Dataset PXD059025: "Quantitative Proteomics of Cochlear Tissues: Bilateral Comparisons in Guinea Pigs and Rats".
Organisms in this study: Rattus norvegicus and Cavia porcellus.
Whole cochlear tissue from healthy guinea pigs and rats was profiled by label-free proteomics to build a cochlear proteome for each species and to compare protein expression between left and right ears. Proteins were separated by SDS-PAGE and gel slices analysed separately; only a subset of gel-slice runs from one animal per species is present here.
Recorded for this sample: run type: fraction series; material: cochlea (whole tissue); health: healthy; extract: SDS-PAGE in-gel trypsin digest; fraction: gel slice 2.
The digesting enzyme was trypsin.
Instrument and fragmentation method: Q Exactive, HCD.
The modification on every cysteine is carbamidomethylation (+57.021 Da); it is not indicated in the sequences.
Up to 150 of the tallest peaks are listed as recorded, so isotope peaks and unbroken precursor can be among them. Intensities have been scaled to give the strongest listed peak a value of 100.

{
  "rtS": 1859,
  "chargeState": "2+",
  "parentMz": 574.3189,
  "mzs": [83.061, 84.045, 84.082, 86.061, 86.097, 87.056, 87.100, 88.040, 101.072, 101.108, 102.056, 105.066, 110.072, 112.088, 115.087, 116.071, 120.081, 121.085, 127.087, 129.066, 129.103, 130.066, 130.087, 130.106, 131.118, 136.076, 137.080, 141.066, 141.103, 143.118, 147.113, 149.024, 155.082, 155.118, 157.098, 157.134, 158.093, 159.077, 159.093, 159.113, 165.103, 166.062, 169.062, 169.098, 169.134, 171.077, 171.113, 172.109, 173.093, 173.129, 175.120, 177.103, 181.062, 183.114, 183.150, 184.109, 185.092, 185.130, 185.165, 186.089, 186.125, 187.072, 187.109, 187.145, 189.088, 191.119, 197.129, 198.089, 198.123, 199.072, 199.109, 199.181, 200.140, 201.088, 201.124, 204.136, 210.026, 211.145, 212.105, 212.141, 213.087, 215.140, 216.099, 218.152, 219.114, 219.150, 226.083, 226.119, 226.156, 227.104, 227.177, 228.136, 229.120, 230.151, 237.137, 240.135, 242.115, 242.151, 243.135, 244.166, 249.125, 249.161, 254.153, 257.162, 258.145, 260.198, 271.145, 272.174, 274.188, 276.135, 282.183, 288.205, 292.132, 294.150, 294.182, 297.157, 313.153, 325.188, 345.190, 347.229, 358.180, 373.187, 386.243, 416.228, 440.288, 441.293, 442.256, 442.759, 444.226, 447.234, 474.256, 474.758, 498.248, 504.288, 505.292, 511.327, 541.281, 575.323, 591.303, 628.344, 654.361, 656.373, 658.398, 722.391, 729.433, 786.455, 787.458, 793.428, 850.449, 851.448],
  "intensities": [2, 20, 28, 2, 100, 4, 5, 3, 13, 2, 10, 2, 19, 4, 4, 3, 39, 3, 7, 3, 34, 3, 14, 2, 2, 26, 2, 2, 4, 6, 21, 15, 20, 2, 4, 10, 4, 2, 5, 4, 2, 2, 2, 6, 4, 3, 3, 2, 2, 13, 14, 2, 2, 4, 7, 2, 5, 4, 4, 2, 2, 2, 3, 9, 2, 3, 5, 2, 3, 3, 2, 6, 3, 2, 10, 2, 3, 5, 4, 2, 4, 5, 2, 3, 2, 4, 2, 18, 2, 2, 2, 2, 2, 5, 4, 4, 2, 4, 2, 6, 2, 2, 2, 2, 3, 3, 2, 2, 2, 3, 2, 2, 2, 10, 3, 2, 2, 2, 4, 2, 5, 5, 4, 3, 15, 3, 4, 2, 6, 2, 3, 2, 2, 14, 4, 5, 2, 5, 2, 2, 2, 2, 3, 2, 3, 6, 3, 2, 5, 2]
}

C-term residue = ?
It is lysine (K).

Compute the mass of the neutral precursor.
That works out to 1146.623 Da: (m/z − 1.00728) × 2.

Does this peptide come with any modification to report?
Yes; oxidation on M10.

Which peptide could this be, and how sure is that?
ISPGAFAPLM[+15.9949]K, 99%

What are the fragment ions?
[(84.082, "imm(K-17)"), (86.097, "imm(L/I)"), (87.100, "imm(L/I) 13C"), (101.108, "imm(K)"), (120.081, "imm(F)"), (121.085, "imm(F) 13C"), (129.103, "y1-18"), (130.087, "y1-17"), (130.106, "y1-18 13C"), (147.113, "y1"), (173.129, "a2"), (183.114, "b2-18"), (201.124, "b2"), (226.119, "PGA internal"), (230.151, "y2-64"), (242.115, "SPG internal"), (276.135, "GAF internal"), (282.183, "APL internal"), (294.150, "y2"), (313.153, "SPGA internal"), (358.180, "PLM[+15.9949] internal"), (373.187, "PGAF internal"), (440.288, "y4-64"), (441.293, "y4-64 13C"), (442.256, "y9-64^2"), (442.759, "y9-64^2 13C"), (444.226, "PGAFA internal"), (474.256, "y9^2"), (474.758, "y9^2 13C"), (504.288, "y4"), (505.292, "y4 13C"), (511.327, "y5-64"), (541.281, "PGAFAP internal"), (658.398, "y6-64"), (722.391, "y6"), (729.433, "y7-64"), (786.455, "y8-64"), (787.458, "y8-64 13C"), (793.428, "y7"), (850.449, "y8"), (851.448, "y8 13C")]

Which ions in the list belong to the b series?
b2.

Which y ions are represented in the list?
y1, y2, y4, y6, y7, y8 and y9.